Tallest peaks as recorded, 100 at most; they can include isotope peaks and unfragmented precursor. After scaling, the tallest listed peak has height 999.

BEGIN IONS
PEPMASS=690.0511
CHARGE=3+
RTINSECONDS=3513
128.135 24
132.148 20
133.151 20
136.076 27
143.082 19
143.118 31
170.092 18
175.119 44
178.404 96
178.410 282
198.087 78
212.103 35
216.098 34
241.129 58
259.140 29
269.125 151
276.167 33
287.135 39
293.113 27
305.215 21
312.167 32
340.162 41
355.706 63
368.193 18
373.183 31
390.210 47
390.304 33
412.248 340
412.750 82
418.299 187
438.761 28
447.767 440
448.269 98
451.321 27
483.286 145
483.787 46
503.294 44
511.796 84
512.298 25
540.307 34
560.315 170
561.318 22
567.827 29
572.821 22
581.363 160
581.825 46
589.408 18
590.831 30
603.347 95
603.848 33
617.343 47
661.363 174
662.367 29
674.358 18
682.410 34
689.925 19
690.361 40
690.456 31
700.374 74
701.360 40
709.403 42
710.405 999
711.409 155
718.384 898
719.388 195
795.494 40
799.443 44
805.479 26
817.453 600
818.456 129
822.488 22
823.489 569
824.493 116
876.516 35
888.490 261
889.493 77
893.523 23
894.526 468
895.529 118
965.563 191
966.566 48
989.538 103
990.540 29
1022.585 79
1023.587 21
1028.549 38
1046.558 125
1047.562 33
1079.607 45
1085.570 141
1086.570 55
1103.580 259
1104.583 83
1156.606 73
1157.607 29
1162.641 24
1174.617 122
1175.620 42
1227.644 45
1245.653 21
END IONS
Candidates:
- (tmtpro)-IYELAAGGTAVGTGLNTR, 99%
Formula: C84[13C]7H151N23[15N]2O29
Mass error: +1.4 ppm
Intensity explained: 74%
Bond coverage: 17 of 17
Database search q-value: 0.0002
Organism: Homo sapiens
Fragment assignments: 175.119 (y(1)), 276.167 (y(2)), 390.210 (y(3)), 503.294 (y(4)), 560.315 (y(5)), 661.363 (y(6)), 718.384 (y(7)), 817.453 (y(8)), 888.490 (y(9)), 989.538 (y(10)), 1046.558 (y(11)), 1103.580 (y(12)), 1174.617 (y(13)), 1245.653 (y(14)), 418.299 (b(1)), 581.363 (b(2)), 710.405 (b(3)), 823.489 (b(4)), 894.526 (b(5)), 965.563 (b(6)), 1022.585 (b(7)), 1079.607 (b(8)), 259.140 (y(2)-17), 373.183 (y(3)-17), 700.374 (y(7)-18), 701.360 (y(7)-17), 799.443 (y(8)-18), 1028.549 (y(11)-18), 1085.570 (y(12)-18), 1156.606 (y(13)-18), 1227.644 (y(14)-18), 805.479 (b(4)-18), 876.516 (b(5)-18), 1162.641 (b(9)-18), 390.304 (a(1)), 682.410 (a(3)), 795.494 (a(4)), 143.082 (internal-AA), 198.087 (internal-NT-18), 216.098 (internal-NT), 287.135 (internal-AGGT), 293.113 (internal-YE), 136.076 (Imm-Y), 305.215 (cleaved tag), 128.135 (tag reporter), 132.148 (tag reporter), 133.151 (tag reporter), 561.318 (y(5) 13C), 662.367 (y(6) 13C), 711.409 (b(3) 13C), 719.388 (y(7) 13C), 818.456 (y(8) 13C), 824.493 (b(4) 13C), 889.493 (y(9) 13C), 895.529 (b(5) 13C), 966.566 (b(6) 13C), 990.540 (y(10) 13C), 1023.587 (b(7) 13C), 1047.562 (y(11) 13C), 1086.570 (y(12)-18 13C), 1104.583 (y(12) 13C), 1157.607 (y(13)-18 13C), 1175.620 (y(13) 13C)

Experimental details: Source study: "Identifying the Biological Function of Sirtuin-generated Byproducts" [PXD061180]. Species of origin: Homo sapiens. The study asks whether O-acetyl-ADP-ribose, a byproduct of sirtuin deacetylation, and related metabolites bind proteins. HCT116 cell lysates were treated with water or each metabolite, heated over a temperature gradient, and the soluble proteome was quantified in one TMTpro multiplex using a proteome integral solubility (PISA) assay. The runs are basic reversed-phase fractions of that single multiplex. Experimental condition: strain: HCT116; material: cell lysate; extract: soluble fraction after 48-58 °C heat gradient; multiplexed treatments: water control, O-acetyl-ADP-ribose, ADP-ribose, nicotinamide, NAD, AMP (1 mM each). Proteolytic enzyme: trypsin. Peptides were fragmented with HCD and the spectra were recorded on Orbitrap Fusion Lumos.